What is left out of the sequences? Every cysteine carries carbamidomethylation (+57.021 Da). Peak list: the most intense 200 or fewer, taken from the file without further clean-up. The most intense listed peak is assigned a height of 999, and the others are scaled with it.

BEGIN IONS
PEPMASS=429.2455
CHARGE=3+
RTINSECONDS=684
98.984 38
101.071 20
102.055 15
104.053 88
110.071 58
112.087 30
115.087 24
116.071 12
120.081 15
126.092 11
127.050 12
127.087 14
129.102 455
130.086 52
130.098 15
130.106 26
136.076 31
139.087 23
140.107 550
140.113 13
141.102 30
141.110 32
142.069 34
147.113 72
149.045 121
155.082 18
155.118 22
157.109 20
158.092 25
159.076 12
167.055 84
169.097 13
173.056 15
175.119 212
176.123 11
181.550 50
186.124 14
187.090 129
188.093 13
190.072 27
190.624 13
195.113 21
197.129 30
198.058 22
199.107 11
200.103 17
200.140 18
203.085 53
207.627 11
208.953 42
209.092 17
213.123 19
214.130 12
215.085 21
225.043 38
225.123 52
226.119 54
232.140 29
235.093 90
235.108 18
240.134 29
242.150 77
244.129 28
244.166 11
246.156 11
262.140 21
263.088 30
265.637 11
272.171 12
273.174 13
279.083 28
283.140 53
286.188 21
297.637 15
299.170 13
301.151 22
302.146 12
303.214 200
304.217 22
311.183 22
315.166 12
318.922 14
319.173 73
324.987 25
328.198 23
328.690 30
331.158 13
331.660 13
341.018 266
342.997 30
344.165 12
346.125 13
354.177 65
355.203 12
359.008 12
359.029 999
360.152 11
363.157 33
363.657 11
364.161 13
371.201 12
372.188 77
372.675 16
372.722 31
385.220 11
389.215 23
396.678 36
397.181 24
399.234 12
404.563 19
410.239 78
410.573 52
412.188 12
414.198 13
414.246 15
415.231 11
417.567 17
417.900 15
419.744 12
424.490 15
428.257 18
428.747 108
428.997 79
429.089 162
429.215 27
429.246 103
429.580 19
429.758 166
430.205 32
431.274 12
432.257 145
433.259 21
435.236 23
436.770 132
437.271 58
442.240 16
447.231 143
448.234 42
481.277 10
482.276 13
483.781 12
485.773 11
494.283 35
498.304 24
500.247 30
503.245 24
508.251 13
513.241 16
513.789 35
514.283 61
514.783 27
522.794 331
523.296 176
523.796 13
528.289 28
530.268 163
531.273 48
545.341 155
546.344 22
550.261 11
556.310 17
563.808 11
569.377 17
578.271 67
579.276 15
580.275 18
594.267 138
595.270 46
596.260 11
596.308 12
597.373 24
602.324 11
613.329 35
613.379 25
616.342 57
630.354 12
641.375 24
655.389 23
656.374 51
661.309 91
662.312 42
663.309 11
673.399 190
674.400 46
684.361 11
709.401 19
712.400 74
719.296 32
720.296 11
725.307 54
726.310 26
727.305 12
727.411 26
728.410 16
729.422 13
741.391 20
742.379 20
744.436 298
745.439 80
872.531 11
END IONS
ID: AASAK[Propionyl]GAAGAAGAKK
Est. probability: 35%
Observed mass: 1284.715 Da
Fragment ions: 129.102 y(1)-H2O | 744.436 y(9) | 673.399 y(8) | 545.341 y(6) | 429.246 precursor^3 | 745.439 y(9)+i | 147.113 y(1) | 283.140 b(4)-H2O | 130.086 y(1)-NH3 | 656.374 y(8)-NH3 | 674.400 y(8)+i | 613.329 b(7) | 372.722 y(9)^2 | 328.690 y(8)-NH3^2 | 727.411 y(9)-NH3 | 130.106 y(1)-H2O+i | 115.087 a(2) | 301.151 b(4) | 546.344 y(6)+i | 741.391 b(9) | 429.580 precursor^3+i | 728.410 y(9)-NH3+i | 442.240 b(11)^2 | 273.174 y(6)^2 | 371.201 b(9)^2 | 596.308 b(7)-NH3 | 684.361 b(8)

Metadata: The study covers Escherichia coli and Homo sapiens. Live, formaldehyde-fixed or fixed+permeabilized A549 cells labeled with 1 mM NHS ester for 30 min, Tris-quenched, formaldehyde reversed by boiling, SP3 cleanup, trypsin digest, C18 ZipTip; nanoLC C18 50 cm, Orbitrap Eclipse DDA stepped HCD. Sample details: strain: A549; material: cells; treatment: no fixation; dose: 1 mM labeling reagent; time: 30 min labeling; medium: Ham's F-12K with 10% FBS. Digest: trypsin. Spectra were recorded on Orbitrap Eclipse using HCD fragmentation.